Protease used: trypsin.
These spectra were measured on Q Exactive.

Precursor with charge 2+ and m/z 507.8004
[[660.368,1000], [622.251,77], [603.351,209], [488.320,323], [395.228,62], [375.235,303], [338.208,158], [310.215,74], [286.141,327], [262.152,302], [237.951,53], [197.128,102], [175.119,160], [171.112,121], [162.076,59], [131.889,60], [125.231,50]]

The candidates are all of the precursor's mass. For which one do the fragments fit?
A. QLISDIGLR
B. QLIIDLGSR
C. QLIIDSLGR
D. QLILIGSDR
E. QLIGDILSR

Choice E (QLIGDILSR). Matched b and y ions: 2 for A, 3 for B, 2 for C, 2 for D and 6 for E.

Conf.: 99%
Fragment ions:
* 175.119 = y1
* 262.152 = y2
* 375.235 = y3
* 488.320 = y4
* 603.351 = y5
* 660.368 = y6
* 338.208 = b3-NH3
* 395.228 = b4-NH3
* 171.112 = internal-IG
* 286.141 = internal-IGD